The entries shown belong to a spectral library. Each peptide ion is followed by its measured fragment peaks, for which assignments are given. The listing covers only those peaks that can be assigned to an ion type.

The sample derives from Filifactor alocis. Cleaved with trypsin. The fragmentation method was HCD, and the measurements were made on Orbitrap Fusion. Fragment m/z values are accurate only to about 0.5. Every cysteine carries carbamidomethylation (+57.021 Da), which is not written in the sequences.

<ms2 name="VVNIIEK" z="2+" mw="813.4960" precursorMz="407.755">
<mz>716.27 715.41 617.25 616.30 599.29 502.30 390.03 389.15 313.25 296.25 276.19 258.14 199.12 171.05 146.97</mz>
<intensity>109 246 194 429 114 100 107 395 75 36 330 184 361 999 169</intensity>
<assignment>"y6 iso1" "y6" "y5 iso1" "y5" "y5-NH3" "y4" "y3 iso1" "y3" "b3" "b3-NH3" "y2" "y2-H2O" "b2" "a2" "y1"</assignment>
</ms2>
Estimated confidence: 99%

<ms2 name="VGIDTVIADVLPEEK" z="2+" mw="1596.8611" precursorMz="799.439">
<mz>1328.53 1213.55 1113.43 1112.53 1014.37 1013.43 983.53 901.38 900.30 884.31 830.16 829.34 769.39 714.32 615.29 585.27 567.36 503.20 502.21 487.20 486.19 484.24 468.20 387.17 386.33 385.26 276.07 270.13 258.12 157.04</mz>
<intensity>147 110 138 276 415 767 52 222 568 71 130 288 59 180 185 85 167 113 999 61 235 62 225 78 70 239 147 66 52 62</intensity>
<assignment>"y12" "y11" "y10 iso1" "y10" "y9 iso1" "y9" "b10" "y8 iso1" "y8" "b9" "y7 iso1" "y7" "b8" "y6" "y5" "b6" "b6-H2O" "y4 iso1" "y4" "b5 iso1" "b5" "y4-H2O" "b5-H2O" "y3-H2O" "b4 iso1" "b4" "y2" "b3" "y2-H2O" "b2"</assignment>
</ms2>
Estimated confidence: 99%